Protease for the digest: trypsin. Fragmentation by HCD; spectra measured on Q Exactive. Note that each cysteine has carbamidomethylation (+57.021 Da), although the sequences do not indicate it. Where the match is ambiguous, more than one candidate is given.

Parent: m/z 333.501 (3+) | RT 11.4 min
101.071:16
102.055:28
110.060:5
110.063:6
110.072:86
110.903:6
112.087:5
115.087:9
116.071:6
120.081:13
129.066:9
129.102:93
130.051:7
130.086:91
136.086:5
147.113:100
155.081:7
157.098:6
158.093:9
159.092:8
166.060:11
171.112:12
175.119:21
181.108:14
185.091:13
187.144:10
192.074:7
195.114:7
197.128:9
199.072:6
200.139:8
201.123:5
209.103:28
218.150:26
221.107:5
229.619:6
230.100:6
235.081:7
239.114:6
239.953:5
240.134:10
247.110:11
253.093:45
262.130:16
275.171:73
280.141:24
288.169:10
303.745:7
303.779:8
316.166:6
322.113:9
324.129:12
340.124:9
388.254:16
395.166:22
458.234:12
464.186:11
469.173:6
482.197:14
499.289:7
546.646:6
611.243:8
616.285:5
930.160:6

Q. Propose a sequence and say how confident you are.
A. AAHDSELGAK (0.98)

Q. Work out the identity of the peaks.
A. 101.071 = GA-CO internal, 102.055 = immonium E, 110.072 = immonium H, 115.087 = a2, 129.066 = GA internal, 129.102 = y1-H2O, 130.086 = y1-NH3, 147.113 = y1, 171.112 = LG internal, 181.108 = AH-CO internal, 200.139 = y2-H2O, 201.123 = y2-NH3, 209.103 = AH internal, 218.150 = y2, 253.093 = HD internal, 262.130 = b3-H2O, 275.171 = y3, 280.141 = b3, 322.113 = HDS-H2O internal, 324.129 = AHD internal, 340.124 = HDS internal, 388.254 = y4, 395.166 = b4, 464.186 = b5-H2O, 482.197 = b5, 499.289 = y5-H2O, 611.243 = b6

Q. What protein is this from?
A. IP21982p (Spn2-RA, C5WLL8), residues 212 to 221; number of other genes with the same peptide: 1.

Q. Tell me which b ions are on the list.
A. b3, b4, b5 and b6.